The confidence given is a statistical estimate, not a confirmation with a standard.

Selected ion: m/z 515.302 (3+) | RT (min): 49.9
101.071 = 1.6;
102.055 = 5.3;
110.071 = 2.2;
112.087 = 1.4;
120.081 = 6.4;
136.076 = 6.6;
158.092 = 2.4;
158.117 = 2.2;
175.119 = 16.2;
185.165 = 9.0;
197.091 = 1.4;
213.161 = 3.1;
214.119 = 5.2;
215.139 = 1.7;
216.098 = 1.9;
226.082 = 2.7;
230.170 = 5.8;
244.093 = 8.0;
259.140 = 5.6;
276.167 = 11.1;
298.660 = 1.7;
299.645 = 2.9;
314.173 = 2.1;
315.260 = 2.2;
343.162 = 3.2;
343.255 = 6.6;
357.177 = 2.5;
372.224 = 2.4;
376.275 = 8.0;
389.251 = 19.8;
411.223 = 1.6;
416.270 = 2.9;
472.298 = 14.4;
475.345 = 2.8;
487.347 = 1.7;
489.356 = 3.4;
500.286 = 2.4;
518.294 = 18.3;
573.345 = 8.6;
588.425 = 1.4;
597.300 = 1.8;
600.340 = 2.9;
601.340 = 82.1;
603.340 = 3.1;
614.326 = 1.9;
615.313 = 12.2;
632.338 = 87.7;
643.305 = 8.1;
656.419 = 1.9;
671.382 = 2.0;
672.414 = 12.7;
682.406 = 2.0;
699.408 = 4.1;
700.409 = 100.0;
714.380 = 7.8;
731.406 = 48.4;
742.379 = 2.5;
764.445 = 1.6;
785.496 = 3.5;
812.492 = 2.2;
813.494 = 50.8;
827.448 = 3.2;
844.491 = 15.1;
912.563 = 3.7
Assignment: (+229.16)-LEEVLVNELTR
Certainty: 0.99
PTMs: a TMT 6/10/11-plex tag on the N-terminus | Molecular formula: C65[13C]4H119N16[15N]O22 | Calculated monoisotopic mass: 1542.8820 Da | Explained intensity: 88% | Stretches of unproven order: none
Fragment assignments: 700.409 is b4; 632.338 is y5; 601.340 is b3; 813.494 is b5; 731.406 is y6; 389.251 is y3; 518.294 is y4; 175.119 is y1; 844.491 is y7; 472.298 is b2; 672.414 is a4; 615.313 is y5-NH3; 276.167 is y2; 185.165 is internal-VL-CO; 573.345 is a3; 244.093 is internal-NE; 714.380 is y6-NH3; 343.255 is b1; 230.170 is intact tag; 259.140 is y2-NH3; 102.055 is E immonium; 214.119 is internal-VN; 912.563 is b6; 785.496 is a5; 343.162 is internal-VNE; 213.161 is internal-VL; 226.082 is internal-NE-H2O; 357.177 is internal-NEL; 500.286 is y4-H2O; 372.224 is y3-NH3; 158.092 is y1-NH3; 315.260 is a1; 682.406 is b4-H2O; 216.098 is internal-NE-CO; 614.326 is y5-H2O; 215.139 is internal-LT; 112.087 is R-NH3 immonium

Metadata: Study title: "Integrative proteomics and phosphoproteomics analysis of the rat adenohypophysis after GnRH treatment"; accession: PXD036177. The sample under study is from Rattus norvegicus. Recorded for this sample: material: adenohypophysis; multiplexed conditions: negative control and GnRH (gonadorelin) treated. Proteins were cut into peptides with trypsin. Tandem mass spectra were obtained on Q Exactive HF by means of HCD fragmentation.